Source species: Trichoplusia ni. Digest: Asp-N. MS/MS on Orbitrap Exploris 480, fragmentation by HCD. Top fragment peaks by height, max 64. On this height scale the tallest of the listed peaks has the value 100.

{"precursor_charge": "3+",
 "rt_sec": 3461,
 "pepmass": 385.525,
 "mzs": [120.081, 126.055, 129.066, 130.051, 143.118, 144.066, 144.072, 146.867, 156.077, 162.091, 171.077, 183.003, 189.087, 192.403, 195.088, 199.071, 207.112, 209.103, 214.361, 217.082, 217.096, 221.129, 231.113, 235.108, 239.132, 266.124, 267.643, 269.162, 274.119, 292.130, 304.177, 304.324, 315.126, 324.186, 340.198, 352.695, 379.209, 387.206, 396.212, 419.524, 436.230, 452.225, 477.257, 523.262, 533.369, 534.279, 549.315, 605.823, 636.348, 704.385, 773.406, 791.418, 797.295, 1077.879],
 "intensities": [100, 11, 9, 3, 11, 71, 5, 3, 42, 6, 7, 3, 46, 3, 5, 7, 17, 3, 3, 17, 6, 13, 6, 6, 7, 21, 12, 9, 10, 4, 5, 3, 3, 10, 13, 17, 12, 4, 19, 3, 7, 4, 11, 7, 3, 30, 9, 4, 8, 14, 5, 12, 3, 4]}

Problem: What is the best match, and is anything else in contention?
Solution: DTFSGIGHALH
Probability correct: 0.99

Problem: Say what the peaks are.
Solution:
| m/z | ion |
|---|---|
| 120.081 | immonium F |
| 189.087 | a_2 |
| 156.077 | y_1 |
| 534.279 | y_5 |
| 266.124 | internal-GHA |
| 396.212 | y_8++ |
| 207.112 | internal-FS-CO |
| 352.695 | y_7++ |
| 217.082 | b_2 |
| 704.385 | y_7 |
| 340.198 | y_3 |
| 379.209 | internal-IGHA |
| 791.418 | y_8 |
| 267.643 | y_5++ |
| 477.257 | y_4 |
| 274.119 | internal-FSG-H2O |
| 324.186 | y_6++ |
| 269.162 | y_2 |
| 239.132 | y_4++ |
| 199.071 | b_2-H2O |
| 235.108 | internal-FS |
| 217.096 | internal-FS-H2O |
| 195.088 | internal-GH |
| 773.406 | y_8-H2O |
| 387.206 | y_8-H2O++ |
| 292.130 | internal-FSG |
| 209.103 | internal-HA |

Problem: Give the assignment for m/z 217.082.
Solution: Ion b_2 is the peak at m/z 217.082: the first 2 residues (DT), charge 1+.